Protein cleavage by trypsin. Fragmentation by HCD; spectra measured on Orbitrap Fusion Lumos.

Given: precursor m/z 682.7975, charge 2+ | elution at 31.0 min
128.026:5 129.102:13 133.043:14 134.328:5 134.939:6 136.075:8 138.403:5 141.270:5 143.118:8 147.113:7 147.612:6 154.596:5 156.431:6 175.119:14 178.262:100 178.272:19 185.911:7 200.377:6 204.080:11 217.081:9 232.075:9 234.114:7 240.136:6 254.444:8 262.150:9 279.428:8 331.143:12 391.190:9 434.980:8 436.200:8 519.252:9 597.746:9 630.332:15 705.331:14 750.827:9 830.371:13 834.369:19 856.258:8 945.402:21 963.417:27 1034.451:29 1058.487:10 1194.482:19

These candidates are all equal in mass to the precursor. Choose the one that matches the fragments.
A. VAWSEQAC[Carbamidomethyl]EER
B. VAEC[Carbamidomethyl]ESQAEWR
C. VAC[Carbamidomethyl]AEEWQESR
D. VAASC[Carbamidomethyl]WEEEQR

C; VAC[Carbamidomethyl]AEEWQESR.

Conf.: 0.99
Ion assignments:
imm. C(cam)	133.043
a2	143.118
y1	175.119
y2	262.150
b3	331.143
y3	391.190
y4	519.252
y9^2	597.746
y5	705.331
y6	834.369
y7-H2O	945.402
y7	963.417
y8	1034.451
y9	1194.482